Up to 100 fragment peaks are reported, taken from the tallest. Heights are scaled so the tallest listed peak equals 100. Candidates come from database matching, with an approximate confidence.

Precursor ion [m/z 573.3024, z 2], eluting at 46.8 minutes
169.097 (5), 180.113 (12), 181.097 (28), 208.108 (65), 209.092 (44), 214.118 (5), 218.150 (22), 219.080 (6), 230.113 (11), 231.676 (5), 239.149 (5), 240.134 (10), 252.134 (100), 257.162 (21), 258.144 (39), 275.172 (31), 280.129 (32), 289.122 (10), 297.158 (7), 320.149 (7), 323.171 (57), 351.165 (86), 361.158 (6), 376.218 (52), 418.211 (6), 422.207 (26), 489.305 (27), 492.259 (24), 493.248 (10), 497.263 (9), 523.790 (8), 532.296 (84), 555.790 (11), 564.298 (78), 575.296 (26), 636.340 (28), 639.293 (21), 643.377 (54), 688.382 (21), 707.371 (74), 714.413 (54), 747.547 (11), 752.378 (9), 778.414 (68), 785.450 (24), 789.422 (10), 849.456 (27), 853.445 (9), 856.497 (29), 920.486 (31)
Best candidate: QPAAAAM(+15.99)LTQK
Estimated probability: 99%
Mods: oxidation on M7
Precursor mass error: -0.7 ppm
Intensity explained: 67%
Backbone bonds with an ion: 8 of 10
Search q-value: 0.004
Measured neutral mass: 1144.590 Da
Order taken from the database: Q1-P2, Q10-K11
Fragment assignments:
  169.097 int. PA
  208.108 b(2)-18
  209.092 b(2)-17
  214.118 int. AAA
  219.080 int. AM(+15.99)
  230.113 int. TQ
  240.134 int. PAA
  257.162 y(2)-18
  258.144 y(2)-17
  275.172 y(2)
  280.129 b(3)-17
  297.158 b(3)
  351.165 b(4)-17
  376.218 y(3)
  422.207 b(5)-17
  489.305 y(4)
  492.259 b(6)-18
  493.248 b(6)-17
  564.298 precursor-18(2+)
  636.340 y(5)
  639.293 b(7)-18
  643.377 y(6)-64
  707.371 y(6)
  714.413 y(7)-64
  752.378 b(8)-18
  778.414 y(7)
  785.450 y(8)-64
  849.456 y(8)
  920.486 y(9)

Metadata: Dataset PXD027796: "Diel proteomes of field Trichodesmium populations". Sample conditions: organism: Trichodesmium; material: colonies of mixed morphology; setting: open ocean surface, subtropical Atlantic; extract: SDS protein extract, tryptic digest. The peptides result from digestion with trypsin. Instrument of acquisition: Q Exactive HF.